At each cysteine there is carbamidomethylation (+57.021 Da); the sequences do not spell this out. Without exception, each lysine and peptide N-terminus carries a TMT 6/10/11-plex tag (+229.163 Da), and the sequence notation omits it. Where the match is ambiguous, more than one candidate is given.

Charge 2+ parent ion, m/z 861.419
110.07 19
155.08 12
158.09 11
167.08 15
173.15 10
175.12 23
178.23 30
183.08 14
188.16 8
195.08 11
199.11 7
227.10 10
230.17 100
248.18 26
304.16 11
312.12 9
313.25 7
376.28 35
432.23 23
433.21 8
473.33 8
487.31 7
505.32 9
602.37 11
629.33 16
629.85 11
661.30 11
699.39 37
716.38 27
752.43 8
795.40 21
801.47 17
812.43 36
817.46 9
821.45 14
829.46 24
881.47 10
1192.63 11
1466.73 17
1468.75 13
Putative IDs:
1. SDLNGLPS(ph)PVEER | near certain
Mods: phosphorylation on S8
Matched intensity: 46%
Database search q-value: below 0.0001
Organism: Mus musculus
Annotation: 230.17 whole tag, 812.43 p-H3PO4 2+, 716.38 b5, 829.46 b6, 175.12 y1, 432.23 b2, 795.40 y7-H3PO4, 801.47 a6, 629.33 y5, 158.09 y1-NH3, 304.16 y2, 1192.63 y11-H3PO4, 433.21 y3

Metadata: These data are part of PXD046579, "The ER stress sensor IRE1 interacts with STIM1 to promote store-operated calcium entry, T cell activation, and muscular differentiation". The sample was obtained from Mus musculus. The sample: strain: mouse embryonic fibroblasts; material: cells; medium: 25 mM glucose medium; extract: Fe-NTA phosphopeptide enrichment; mixed genotypes: IRE1 knockout and IRE1 knockout with IRE1-HA re-expression. Protein digestion was performed with trypsin. Instrument: Orbitrap Fusion Lumos (fragmentation by HCD).